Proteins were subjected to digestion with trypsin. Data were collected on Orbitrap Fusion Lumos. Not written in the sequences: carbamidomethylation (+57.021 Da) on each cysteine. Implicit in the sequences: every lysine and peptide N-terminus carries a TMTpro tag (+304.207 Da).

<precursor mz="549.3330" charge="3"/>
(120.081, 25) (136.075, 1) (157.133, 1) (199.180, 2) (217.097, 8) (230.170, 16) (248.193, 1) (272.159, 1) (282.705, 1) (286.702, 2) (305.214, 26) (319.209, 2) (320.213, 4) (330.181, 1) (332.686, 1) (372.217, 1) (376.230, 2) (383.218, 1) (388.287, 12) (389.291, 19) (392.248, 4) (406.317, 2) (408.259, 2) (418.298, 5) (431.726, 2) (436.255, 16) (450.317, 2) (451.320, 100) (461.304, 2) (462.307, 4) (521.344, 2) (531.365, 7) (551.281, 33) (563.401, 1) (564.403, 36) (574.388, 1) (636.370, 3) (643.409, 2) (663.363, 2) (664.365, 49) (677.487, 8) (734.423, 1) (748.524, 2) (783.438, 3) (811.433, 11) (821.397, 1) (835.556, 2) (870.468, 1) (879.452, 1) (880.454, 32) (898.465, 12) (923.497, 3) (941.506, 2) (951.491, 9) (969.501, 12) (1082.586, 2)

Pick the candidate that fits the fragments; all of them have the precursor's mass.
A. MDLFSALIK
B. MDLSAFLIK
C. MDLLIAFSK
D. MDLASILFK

Pick A, MDLFSALIK.

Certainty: 0.99
What each peak is: 120.081 (imm. F) | 272.159 (SAL internal) | 282.705 (y2^2) | 305.214 (tag ion) | 408.259 (a1) | 436.255 (b1) | 451.320 (y1) | 551.281 (b2) | 564.403 (y2) | 636.370 (a3) | 664.365 (b3) | 677.487 (y3) | 748.524 (y4) | 783.438 (a4) | 811.433 (b4) | 835.556 (y5) | 870.468 (a5) | 880.454 (b5-18) | 898.465 (b5) | 941.506 (a6) | 951.491 (b6-18) | 969.501 (b6) | 1082.586 (b7)